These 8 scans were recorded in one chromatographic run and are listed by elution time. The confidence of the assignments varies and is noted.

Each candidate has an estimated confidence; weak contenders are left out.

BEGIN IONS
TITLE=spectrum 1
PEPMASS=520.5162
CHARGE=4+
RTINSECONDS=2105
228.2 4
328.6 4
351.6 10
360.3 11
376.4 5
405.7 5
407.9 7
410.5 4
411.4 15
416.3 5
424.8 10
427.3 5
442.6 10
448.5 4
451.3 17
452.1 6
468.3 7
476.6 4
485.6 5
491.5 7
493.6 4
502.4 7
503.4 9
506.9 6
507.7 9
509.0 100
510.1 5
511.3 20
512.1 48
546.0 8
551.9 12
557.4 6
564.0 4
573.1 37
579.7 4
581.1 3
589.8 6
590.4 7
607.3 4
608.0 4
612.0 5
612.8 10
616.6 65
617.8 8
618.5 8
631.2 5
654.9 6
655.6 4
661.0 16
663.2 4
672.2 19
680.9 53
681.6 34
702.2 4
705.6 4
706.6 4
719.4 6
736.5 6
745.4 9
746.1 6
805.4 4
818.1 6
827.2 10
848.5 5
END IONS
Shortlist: no reliable match
Observed mass: 2078.036 Da

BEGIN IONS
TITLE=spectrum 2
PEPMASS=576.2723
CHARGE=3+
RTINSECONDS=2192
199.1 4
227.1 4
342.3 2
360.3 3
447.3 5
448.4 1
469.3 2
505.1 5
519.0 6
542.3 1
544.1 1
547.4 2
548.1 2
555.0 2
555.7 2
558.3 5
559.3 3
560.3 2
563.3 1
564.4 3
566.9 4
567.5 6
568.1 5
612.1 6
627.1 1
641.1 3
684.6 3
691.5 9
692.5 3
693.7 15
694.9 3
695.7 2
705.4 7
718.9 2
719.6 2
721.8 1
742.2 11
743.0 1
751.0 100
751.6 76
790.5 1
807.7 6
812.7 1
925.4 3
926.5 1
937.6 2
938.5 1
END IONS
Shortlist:
- LIDYERM(+15.99)VDESGQR - 99%
PTMs: oxidation on M7; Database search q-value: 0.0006; Taxon: Magallana gigas; Observed mass: 1725.795 Da; Order not fixed by the main ion series: R6-V8, D9-E10, G12-R14
Assigned peaks:
- 360.3: y3
- 447.3: y4
- 691.5: y6
- 547.4: y9 2+
- 612.1: y10 2+
- 693.7: y11 2+
- 751.0: y12 2+
- 807.7: y13 2+
- 227.1: b2
- 519.0: b8 2+
- 641.1: b10 2+
- 558.3: y5-H2O
- 742.2: y12-H2O 2+
- 448.4: y4 isotope
- 692.5: y6 isotope

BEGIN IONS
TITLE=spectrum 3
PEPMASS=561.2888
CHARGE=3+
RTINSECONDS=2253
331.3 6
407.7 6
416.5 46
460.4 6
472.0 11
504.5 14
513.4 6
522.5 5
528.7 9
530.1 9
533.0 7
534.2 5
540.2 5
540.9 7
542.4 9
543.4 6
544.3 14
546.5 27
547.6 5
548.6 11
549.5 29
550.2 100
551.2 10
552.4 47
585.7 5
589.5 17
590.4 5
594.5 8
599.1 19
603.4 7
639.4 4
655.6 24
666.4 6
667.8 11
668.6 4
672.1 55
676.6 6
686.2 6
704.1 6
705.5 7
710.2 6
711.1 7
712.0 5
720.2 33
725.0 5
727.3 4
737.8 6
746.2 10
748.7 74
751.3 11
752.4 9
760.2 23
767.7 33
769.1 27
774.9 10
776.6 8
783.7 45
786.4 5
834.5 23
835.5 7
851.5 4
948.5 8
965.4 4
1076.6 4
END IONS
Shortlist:
- WGELVHENKEELAK - 99%
PTMs: none; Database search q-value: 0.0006; Observed mass: 1680.845 Da; Order not fixed by the main ion series: H6-E7, L12-K14
Assigned peaks:
- 331.3: y3
- 460.4: y4
- 589.5: y5
- 416.5: y7 2+
- 549.5: y9 2+
- 599.1: y10 2+
- 655.6: y11 2+
- 720.2: y12 2+
- 748.7: y13 2+
- 851.5: b7
- 965.4: b8
- 472.0: y8-H2O 2+
- 590.4: y5 isotope

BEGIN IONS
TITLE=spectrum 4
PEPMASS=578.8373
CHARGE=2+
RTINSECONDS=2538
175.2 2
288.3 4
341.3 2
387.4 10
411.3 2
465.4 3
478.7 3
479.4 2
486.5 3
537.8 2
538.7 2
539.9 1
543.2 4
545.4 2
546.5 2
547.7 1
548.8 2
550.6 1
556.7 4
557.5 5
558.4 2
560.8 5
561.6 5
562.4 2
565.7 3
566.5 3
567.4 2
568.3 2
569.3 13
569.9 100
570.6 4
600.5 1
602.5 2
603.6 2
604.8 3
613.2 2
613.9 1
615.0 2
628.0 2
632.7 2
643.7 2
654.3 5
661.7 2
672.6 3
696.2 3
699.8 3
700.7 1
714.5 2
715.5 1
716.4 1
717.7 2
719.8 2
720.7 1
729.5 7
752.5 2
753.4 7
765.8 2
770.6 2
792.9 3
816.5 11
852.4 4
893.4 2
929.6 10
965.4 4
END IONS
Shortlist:
- QVLSGDAVVIR - 99%
PTMs: none; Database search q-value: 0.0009; Taxon: Magallana gigas; Observed mass: 1155.660 Da; Order not fixed by the main ion series: Q1-V2, I10-R11
Assigned peaks:
- 288.3: y2
- 387.4: y3
- 486.5: y4
- 557.5: y5
- 672.6: y6
- 729.5: y7
- 816.5: y8
- 929.6: y9
- 465.4: y9 2+
- 341.3: b3
- 411.3: b4-NH3
- 654.3: b7-NH3
- 569.9: parent-H2O 2+
- 558.4: y5 isotope

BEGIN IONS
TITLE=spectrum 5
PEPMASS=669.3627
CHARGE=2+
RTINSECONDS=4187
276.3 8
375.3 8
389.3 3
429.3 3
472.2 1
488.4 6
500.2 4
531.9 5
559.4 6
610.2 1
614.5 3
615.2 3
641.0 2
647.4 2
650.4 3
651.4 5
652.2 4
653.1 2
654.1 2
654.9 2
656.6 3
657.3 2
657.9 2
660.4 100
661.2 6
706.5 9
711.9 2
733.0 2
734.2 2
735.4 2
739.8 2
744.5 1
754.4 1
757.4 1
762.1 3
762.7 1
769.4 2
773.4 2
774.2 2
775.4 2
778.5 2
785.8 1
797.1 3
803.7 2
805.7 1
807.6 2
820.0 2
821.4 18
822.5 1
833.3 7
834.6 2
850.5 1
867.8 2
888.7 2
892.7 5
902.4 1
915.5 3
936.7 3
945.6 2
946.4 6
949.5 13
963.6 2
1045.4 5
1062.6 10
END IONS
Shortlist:
- QFLGADFALVTR - 99%
PTMs: none; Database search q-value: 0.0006; Observed mass: 1336.711 Da; Order not fixed by the main ion series: Q1-L3, V10-R12
Assigned peaks:
- 375.3: y3
- 488.4: y4
- 559.4: y5
- 706.5: y6
- 821.4: y7
- 892.7: y8
- 949.5: y9
- 389.3: b3
- 429.3: b4-NH3
- 500.2: b5-NH3
- 614.5: b6-H2O
- 833.3: b8-NH3
- 946.4: b9-NH3
- 276.3: y2 or b2
- 1062.6: y10 or b10
- 660.4: parent-H2O 2+
- 822.5: y7 isotope

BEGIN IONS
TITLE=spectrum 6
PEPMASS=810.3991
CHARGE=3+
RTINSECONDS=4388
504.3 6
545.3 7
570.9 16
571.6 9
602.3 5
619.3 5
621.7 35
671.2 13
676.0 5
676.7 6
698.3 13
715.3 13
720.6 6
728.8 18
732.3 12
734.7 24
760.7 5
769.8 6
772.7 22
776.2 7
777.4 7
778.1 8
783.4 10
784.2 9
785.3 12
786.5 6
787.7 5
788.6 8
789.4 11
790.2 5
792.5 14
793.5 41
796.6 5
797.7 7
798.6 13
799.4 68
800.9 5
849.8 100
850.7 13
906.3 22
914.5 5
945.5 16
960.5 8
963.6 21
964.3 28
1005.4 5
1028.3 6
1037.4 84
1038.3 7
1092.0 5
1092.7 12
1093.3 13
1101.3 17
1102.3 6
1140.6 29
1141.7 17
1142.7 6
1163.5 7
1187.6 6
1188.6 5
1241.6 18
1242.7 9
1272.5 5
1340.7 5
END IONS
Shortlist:
- NNQM(+15.99)DISGNVVTPEEFLQHLK - 99%
PTMs: oxidation on M4; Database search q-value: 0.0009; Observed mass: 2428.175 Da; Order not fixed by the main ion series: S7-N9, P13-E14, F16-K21
Assigned peaks:
- 785.3: y6
- 914.5: y7
- 1140.6: y9
- 570.9: y9 2+
- 1241.6: y10
- 621.7: y10 2+
- 1340.7: y11
- 671.2: y11 2+
- 720.6: y12 2+
- 849.8: y15 2+
- 906.3: y16 2+
- 963.6: y17 2+
- 1037.4: y18 2+
- 1101.3: y19 2+
- 734.7: y19 3+
- 772.7: y20 3+
- 504.3: b4
- 619.3: b5
- 732.3: b6
- 545.3: b10 2+
- 715.3: b6-NH3
- 1141.7: y9 isotope
- 1242.7: y10 isotope

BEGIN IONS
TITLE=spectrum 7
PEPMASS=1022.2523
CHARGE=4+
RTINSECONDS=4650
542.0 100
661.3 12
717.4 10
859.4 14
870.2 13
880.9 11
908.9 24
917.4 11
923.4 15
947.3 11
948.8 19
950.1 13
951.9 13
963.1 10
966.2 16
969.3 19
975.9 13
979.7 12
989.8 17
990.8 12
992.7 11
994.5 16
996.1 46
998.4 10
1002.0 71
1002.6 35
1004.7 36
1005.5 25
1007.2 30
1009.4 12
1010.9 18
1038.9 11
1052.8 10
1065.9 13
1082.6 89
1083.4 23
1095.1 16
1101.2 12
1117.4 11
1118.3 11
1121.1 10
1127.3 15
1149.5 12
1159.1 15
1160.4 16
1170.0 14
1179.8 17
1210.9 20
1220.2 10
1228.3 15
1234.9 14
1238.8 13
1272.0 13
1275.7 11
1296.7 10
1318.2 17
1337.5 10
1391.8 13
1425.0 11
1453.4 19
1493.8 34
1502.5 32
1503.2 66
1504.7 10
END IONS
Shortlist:
- EM(+15.99)VEDRAEELSFPVSVIEYFQGYLGVPPGGYPEPLR - 60%
- anything else - 40%
Observed mass: 4084.980 Da
Assigned peaks:
- 1082.6: y10
- 542.0: y10 2+
- 1238.8: y12
- 1038.9: b18 2+
- 1425.0: b24 2+
- 1453.4: b25 2+
- 1503.2: b26 2+
- 1493.8: b26-H2O 2+

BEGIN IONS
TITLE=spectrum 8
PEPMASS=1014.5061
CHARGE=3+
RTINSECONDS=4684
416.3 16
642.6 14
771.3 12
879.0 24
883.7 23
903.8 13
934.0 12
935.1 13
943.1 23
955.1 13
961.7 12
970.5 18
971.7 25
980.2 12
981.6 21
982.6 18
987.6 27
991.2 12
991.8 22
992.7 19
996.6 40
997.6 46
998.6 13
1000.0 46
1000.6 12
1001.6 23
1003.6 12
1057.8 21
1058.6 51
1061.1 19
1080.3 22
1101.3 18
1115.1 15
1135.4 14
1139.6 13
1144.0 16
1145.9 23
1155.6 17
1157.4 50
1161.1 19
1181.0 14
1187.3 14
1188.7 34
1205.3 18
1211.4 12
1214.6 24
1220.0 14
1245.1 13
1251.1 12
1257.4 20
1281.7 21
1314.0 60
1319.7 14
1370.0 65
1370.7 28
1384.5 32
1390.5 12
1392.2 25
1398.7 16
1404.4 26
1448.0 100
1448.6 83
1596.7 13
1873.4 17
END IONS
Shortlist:
- AYNMQEYSAVGAVIEEDLSEAELIIGVK - 90%
PTMs: none; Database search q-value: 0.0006; Observed mass: 3040.496 Da; Order not fixed by the main ion series: A1-Y2, N3-M4, Q5-S8, A9-V10, A12-V13, I14-L18, E20-E22, G26-V27
Assigned peaks:
- 416.3: y4
- 642.6: y6
- 971.7: y9
- 1058.6: y10
- 943.1: y18 2+
- 1281.7: y24 2+
- 1404.4: y26 2+
- 987.6: b8
- 1157.4: b10
- 1214.6: b11
- 1384.5: b13
- 1257.4: b23 2+
- 1314.0: b24 2+
- 1370.0: b25 2+
- 1448.0: b27 2+
- 970.5: b8-NH3
- 1139.6: b10-H2O
- 1398.7: b26 2+ or y13-NH3

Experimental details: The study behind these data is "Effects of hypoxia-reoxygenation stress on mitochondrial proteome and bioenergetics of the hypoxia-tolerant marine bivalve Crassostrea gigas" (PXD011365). The analysed material came from Magallana gigas. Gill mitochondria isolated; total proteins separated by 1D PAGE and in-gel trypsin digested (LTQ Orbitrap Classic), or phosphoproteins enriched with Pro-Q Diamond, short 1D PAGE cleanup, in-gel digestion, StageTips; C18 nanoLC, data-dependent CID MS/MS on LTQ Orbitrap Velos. The sample: material: gill mitochondria. Peptides were produced with trypsin as the protease. Fragmentation type: CID. Fragment masses are of low resolution, good to about 0.5 m/z.